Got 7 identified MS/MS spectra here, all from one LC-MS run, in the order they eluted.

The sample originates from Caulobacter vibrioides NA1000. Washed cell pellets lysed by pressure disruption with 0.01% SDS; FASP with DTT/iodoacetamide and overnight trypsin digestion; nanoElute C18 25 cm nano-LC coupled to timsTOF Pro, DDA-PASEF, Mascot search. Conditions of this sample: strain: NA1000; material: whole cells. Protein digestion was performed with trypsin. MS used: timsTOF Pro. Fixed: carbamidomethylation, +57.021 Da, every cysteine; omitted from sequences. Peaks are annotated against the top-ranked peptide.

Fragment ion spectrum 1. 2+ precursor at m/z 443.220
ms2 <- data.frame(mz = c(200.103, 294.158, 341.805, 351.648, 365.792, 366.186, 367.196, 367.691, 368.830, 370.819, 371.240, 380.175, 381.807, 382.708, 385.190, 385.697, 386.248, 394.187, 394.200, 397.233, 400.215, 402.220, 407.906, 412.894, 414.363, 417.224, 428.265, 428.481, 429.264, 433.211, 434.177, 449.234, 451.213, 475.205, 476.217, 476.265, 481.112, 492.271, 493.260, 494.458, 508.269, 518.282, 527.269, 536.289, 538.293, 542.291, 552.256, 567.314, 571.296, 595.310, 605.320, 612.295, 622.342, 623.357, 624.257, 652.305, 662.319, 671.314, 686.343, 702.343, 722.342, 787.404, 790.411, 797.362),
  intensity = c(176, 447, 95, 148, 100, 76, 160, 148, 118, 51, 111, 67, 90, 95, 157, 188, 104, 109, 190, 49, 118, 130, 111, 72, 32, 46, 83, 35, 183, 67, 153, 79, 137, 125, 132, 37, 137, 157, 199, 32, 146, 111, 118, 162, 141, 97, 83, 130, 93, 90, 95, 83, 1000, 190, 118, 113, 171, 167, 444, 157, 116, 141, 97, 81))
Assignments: [(686.343, "y6"), (200.103, "b2"), (394.187, "b4"), (451.213, "b5"), (371.240, "y3-CH4SO"), (428.265, "y4-CH4SO"), (612.295, "y5-NH3"), (622.342, "y6-CH4SO"), (797.362, "y7-NH3"), (434.177, "b5-NH3"), (366.186, "a4")]
What it could be:
* AQGHGLM(ox)R - good, 90%
Matched intensity: 28%
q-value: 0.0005
From protein: Acetylornithine aminotransferase 1 (argD1, Q9AAL3)
Protein positions: 323-330

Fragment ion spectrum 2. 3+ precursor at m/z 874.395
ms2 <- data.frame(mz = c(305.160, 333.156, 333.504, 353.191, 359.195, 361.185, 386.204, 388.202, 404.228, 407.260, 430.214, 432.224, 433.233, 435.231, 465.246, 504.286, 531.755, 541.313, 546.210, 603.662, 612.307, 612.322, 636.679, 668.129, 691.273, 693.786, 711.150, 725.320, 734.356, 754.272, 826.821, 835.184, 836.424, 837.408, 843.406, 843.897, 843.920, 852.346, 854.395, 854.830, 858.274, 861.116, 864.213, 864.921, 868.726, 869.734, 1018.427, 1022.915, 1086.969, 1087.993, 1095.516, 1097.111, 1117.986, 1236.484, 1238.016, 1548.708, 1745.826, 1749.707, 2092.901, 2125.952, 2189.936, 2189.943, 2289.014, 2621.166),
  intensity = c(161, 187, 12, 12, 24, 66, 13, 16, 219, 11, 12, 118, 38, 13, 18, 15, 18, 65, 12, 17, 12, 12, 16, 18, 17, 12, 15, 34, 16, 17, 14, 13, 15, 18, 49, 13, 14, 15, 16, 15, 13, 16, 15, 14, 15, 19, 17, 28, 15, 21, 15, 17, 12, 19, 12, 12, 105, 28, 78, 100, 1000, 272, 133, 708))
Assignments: [(541.313, "y5"), (531.755, "y10 2+"), (1018.427, "y19 2+"), (2092.901, "y20"), (2189.943, "y21"), (2289.014, "y22"), (333.156, "b4"), (432.224, "b5"), (1238.016, "b25 2+"), (353.191, "y3-H2O"), (2125.952, "y21-CH4SO"), (1086.969, "y21-NH3 2+"), (305.160, "a4"), (404.228, "a5"), (868.726, "precursor-NH3 3+"), (2621.166, "precursor"), (361.185, "int GGFV")]
What it could be:
* AGGFVPGGASLHNCM(ox)SDHGPDVASHK - good, 90%
Matched intensity: 54%
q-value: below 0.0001
From protein: Homogentisate 1,2-dioxygenase (hmgA, B8H072)
Protein positions: 345-370

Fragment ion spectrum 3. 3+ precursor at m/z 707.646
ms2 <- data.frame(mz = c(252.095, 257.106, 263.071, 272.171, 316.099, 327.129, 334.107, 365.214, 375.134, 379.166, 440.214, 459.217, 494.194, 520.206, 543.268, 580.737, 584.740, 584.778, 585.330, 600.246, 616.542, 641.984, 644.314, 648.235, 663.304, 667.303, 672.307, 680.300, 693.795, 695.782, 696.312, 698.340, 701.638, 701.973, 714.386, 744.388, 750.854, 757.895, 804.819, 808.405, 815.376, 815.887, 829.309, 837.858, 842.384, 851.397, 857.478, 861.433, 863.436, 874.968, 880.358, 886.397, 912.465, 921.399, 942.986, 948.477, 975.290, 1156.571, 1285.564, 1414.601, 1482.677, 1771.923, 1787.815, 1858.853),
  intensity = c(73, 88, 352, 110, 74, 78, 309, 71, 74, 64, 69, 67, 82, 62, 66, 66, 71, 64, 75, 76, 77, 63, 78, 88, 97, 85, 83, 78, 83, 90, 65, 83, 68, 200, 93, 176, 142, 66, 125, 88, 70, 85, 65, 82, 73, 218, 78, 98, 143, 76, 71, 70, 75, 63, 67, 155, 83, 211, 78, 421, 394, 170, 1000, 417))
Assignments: [(272.171, "y2"), (585.330, "y5"), (948.477, "y8"), (543.268, "y9 2+"), (1156.571, "y10"), (750.854, "y13 2+"), (815.376, "y14 2+"), (1787.815, "y16"), (1858.853, "y17"), (263.071, "b2"), (334.107, "b3"), (842.384, "y15-NH3 2+"), (316.099, "b3-H2O"), (701.638, "precursor-H2O 3+"), (701.973, "precursor-NH3 3+")]
What it could be:
* M(ox)DASAEQTDAHSFEALEPR - firm, 99%
Matched intensity: 41%
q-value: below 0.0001
From protein: Catalase-peroxidase (katG, O31066)
Protein positions: 558-576

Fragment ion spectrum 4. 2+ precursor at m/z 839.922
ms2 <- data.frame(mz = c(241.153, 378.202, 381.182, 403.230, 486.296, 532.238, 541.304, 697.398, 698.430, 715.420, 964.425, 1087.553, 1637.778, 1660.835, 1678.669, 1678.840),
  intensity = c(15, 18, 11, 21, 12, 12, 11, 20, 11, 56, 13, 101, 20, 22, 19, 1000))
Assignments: [(403.230, "y3"), (715.420, "y6"), (1087.553, "y10"), (378.202, "b3"), (964.425, "b9"), (1678.840, "precursor")]
What it could be:
* TLYVDAGEDGVRLDR - good, 90%
Matched intensity: 89%
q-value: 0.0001
From protein: Pseudouridine synthase (CCNA_02059, A0A0H3C9P6)
Protein positions: 8-22

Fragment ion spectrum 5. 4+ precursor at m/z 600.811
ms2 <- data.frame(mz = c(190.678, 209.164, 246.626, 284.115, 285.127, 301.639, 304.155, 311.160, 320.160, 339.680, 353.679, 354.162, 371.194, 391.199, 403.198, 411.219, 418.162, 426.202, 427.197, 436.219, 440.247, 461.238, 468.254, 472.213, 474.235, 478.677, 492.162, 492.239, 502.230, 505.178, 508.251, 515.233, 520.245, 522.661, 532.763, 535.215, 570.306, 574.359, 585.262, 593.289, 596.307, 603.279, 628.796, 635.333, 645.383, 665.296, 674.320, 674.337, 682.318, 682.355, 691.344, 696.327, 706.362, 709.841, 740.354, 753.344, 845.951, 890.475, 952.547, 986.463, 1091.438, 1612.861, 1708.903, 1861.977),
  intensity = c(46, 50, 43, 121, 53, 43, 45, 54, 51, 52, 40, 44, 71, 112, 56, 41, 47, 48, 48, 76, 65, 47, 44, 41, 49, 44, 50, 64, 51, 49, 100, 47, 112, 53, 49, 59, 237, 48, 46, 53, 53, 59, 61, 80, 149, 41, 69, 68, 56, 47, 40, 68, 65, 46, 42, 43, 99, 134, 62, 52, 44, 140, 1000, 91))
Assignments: [(574.359, "y5"), (890.475, "y8"), (635.333, "y11 2+"), (1708.903, "y15"), (570.306, "y15 3+"), (320.160, "b3"), (391.199, "b4"), (520.245, "b5"), (845.951, "y15-H2O 2+"), (502.230, "b5-H2O"), (603.279, "b6-H2O"), (674.320, "b7-H2O"), (596.307, "precursor-H2O 4+"), (371.194, "int IQE"), (440.247, "int PTIQ"), (508.251, "int IQEH")]
What it could be:
* TFAAETAPTIQEHLNMAEGLKK - good, 90%
Matched intensity: 46%
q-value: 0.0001
From protein: Outer membrane protein (CCNA_03678, A0A0H3CFM0)
Protein positions: 174-195

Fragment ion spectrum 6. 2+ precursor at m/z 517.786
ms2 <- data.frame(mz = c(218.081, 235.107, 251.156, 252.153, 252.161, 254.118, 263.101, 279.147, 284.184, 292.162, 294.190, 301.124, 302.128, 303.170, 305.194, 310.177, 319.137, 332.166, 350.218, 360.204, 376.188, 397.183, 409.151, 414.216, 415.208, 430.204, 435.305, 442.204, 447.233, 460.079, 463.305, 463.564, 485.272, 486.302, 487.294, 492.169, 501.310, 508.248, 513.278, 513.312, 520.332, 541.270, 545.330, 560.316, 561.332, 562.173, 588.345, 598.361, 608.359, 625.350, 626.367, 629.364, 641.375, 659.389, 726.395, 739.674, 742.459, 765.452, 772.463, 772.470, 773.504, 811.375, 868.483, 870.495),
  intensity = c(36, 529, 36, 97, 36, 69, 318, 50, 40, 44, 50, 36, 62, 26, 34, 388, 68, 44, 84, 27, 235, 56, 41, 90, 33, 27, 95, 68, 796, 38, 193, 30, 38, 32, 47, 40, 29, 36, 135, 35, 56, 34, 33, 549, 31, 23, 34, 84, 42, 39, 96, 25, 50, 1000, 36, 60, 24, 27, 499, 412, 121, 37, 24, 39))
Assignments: [(310.177, "y2"), (447.233, "y3"), (560.316, "y4"), (659.389, "y5"), (772.470, "y6"), (263.101, "b2"), (376.188, "b3"), (588.345, "b5"), (430.204, "y3-NH3"), (235.107, "a2"), (350.218, "int VLH"), (414.216, "int LHY"), (463.305, "int LVLH")]
What it could be:
* DFLVLHYK - firm, 99%
Matched intensity: 62%
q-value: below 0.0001
From protein: Tryptophan halogenase superfamily protein (CCNA_02371, A0A0H3C9M7)
Protein positions: 387-394

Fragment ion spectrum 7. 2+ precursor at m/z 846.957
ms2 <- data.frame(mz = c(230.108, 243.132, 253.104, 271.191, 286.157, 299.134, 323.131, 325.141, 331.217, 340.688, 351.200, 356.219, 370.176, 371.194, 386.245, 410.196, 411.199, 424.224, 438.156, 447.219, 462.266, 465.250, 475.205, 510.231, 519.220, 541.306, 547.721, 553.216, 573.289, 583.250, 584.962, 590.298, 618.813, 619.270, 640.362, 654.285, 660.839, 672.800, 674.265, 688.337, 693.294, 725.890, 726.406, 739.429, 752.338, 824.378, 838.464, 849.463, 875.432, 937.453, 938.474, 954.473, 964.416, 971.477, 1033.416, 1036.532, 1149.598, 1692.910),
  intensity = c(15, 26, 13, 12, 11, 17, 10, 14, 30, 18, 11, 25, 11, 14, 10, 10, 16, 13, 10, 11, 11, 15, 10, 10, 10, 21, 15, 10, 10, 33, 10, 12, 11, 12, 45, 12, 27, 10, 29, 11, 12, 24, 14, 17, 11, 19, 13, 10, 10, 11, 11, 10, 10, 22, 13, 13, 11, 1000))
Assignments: [(331.217, "y2"), (954.473, "y7"), (725.890, "y12 2+"), (243.132, "b2"), (356.219, "b3"), (640.362, "b6"), (739.429, "b7"), (937.453, "y7-NH3"), (660.839, "y11-NH3 2+")]
What it could be:
* LEIQGVVLTMYDRR - good, 90%
Matched intensity: 12%
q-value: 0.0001
From protein: Chromosome partitioning protein ParA (parA, B8GW31)
Protein positions: 182-195